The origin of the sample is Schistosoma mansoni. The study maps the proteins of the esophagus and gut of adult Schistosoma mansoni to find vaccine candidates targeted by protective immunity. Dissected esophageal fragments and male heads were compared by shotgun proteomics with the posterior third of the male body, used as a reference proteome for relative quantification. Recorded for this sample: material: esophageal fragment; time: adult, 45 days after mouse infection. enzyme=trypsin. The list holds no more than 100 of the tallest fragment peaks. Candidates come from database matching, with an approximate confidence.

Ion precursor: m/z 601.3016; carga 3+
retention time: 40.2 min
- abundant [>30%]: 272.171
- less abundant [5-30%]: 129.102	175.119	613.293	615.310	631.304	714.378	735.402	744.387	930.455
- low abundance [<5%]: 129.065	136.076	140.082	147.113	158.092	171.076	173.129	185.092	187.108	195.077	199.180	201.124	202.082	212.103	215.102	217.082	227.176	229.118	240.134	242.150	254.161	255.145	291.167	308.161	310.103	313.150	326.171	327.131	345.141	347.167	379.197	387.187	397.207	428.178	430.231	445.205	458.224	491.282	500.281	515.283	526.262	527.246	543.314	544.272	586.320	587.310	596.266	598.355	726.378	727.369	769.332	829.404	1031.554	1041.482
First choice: NSKDVSIQTDVDLDPR, probability 99%
Modified residues: none
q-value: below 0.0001
Precursor neutral mass: 1800.883 Da
Ion assignments:
175.119: y1
272.171: y2
500.281: y4
615.310: y5
308.161: y5++
714.378: y6
829.404: y7
930.455: y8
202.082: b2
445.205: b4
544.272: b5
631.304: b6
744.387: b7
158.092: y1-NH3
254.161: y2-H2O
255.145: y2-NH3
1041.482: y9-NH3
313.150: b3-NH3
428.178: b4-NH3
526.262: b5-H2O
527.246: b5-NH3
613.293: b6-H2O
726.378: b7-H2O
727.369: b7-NH3
173.129: SI-CO internal
187.108: VS internal
201.124: SI internal
215.102: DV internal
217.082: TD internal
229.118: DL internal
242.150: IQ internal
326.171: LDP internal
327.131: QTD-H2O internal
345.141: QTD internal
430.231: SKDV internal
458.224: IQTD internal